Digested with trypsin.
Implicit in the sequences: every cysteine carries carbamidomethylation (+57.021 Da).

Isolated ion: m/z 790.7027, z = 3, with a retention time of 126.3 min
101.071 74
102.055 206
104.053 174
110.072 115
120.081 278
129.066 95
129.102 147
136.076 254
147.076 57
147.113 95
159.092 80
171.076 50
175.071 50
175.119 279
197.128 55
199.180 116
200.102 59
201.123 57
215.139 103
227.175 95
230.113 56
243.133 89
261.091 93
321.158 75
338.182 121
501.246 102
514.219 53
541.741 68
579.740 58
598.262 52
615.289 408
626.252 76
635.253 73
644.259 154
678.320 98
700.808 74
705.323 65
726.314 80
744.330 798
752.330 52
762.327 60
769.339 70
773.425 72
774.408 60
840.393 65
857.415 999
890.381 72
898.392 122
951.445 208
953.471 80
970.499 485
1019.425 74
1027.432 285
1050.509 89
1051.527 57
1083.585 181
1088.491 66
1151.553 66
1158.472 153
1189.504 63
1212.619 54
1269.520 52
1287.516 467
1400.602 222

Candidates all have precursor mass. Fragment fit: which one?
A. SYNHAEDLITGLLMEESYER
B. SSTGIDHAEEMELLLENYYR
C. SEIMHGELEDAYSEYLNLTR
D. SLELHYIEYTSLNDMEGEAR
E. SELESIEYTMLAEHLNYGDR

B. Matching the b and y ions to the spectrum gives 1 for A, 19 for B, 2 for C, 2 for D and 2 for E.

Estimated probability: 0.99
Fragment ions:
imm E	102.055
imm M	104.053
imm H	110.072
imm Y	136.076
a2	147.076
b2	175.071
y1	175.119
internal LL-CO	199.180
internal EL-CO	215.139
internal LL	227.175
internal EL	243.133
internal EM	261.091
y2-NH3	321.158
y2	338.182
y3	501.246
b10(2+)	514.219
b11(2+)	579.740
y4-NH3	598.262
y4	615.289
b12-H2O(2+)	635.253
b12(2+)	644.259
b13(2+)	700.808
y5-H2O	726.314
y5	744.330
y6-NH3	840.393
y6	857.415
b9	898.392
y7-NH3	953.471
y7	970.499
b10	1027.432
y8	1083.585
b11	1158.472
y9	1212.619
b12	1287.516
b13	1400.602